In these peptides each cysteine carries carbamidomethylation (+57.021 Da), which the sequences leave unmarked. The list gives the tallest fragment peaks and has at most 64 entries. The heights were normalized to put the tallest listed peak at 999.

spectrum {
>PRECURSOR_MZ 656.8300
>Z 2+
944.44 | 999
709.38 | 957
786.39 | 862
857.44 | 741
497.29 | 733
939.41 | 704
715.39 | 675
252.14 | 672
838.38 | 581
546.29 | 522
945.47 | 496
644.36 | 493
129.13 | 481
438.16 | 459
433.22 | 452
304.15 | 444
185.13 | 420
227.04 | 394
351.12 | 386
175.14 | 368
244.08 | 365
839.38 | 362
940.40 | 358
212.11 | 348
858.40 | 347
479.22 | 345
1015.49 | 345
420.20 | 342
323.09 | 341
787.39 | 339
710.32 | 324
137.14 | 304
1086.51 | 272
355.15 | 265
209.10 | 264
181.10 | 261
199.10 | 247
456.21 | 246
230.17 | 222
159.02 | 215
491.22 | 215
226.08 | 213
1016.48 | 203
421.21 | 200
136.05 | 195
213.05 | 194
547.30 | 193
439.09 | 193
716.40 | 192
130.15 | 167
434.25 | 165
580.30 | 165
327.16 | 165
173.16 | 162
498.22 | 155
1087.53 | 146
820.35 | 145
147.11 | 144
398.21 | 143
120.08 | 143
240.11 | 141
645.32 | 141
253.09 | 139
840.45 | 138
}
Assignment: EPAASAAAFPSQR[Label:13C(6)15N(4)] (near certain)
Precursor mass error: +0.6 ppm; Intensity explained: 45%; Protein: Zinc finger protein 281 (ZNF281, Q9Y2X9); Order not shown by the fragments: E1-P2, P10-Q12
What each peak is: [(120.08, "immonium F"), (185.13, "y1+"), (199.10, "a2+"), (209.10, "b2-H2O+"), (227.04, "b2+"), (351.12, "b4-H2O+"), (438.16, "b5-H2O+"), (456.21, "b5+"), (497.29, "y4+"), (498.22, "y4+ 13C"), (580.30, "b7-H2O+"), (644.36, "y5+"), (645.32, "y5+ 13C"), (715.39, "y6+"), (716.40, "y6+ 13C"), (786.39, "y7+"), (787.39, "y7+ 13C"), (857.44, "y8+"), (858.40, "y8+ 13C"), (944.44, "y9+"), (945.47, "y9+ 13C"), (1015.49, "y10+"), (1016.48, "y10+ 13C"), (1086.51, "y11+"), (1087.53, "y11+ 13C")]

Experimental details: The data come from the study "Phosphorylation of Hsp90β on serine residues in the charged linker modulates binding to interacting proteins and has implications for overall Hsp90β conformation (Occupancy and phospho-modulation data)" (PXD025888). Organism(s): Homo sapiens. For these measurements the instrument was Orbitrap Fusion. Fragment tolerance: 0.5 m/z.